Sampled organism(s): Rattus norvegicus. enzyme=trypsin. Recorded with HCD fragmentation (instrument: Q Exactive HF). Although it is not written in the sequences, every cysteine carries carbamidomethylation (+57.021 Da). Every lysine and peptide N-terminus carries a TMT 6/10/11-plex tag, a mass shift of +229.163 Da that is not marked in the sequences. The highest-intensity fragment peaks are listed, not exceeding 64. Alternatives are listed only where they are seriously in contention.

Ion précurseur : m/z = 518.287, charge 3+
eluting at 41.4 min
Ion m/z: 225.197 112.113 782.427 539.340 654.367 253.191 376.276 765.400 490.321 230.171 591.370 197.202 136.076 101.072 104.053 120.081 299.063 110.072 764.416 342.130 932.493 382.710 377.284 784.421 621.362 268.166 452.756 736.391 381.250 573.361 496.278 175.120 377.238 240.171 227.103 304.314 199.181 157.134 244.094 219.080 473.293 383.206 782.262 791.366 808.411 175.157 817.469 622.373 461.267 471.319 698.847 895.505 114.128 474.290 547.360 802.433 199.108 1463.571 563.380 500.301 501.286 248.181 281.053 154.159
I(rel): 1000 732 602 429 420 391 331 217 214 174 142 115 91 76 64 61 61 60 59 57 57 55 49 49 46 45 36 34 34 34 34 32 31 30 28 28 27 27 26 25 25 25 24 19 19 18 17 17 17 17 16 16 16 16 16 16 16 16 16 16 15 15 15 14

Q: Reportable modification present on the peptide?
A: Nope.

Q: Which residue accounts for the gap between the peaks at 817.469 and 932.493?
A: The residue mass of aspartate (D) is 115.027, which matches the gap of 115.024.

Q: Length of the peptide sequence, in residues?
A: Length: 9 residues.

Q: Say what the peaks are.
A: 376.276 (y1+); 621.362 (y3+); 736.391 (y4+); 377.238 (b1+); 490.321 (b2+); 591.370 (b3+); 817.469 (b5+); 932.493 (b6+); 473.293 (y2-NH3+); 573.361 (b3-H2O+); 563.380 (a3+); 104.053 (imm. M); 120.081 (imm. F); 230.171 (whole tag)

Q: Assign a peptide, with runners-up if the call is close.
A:
1) FITPEDMNK	0.99

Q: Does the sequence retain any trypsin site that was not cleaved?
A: None.

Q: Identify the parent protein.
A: Heat shock 70 kDa protein 4L (Hspa4l, F7F2F3), residues 821 to 829.

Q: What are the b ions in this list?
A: b1, b2, b3, b5 and b6.

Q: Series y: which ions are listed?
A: y1, y3 and y4.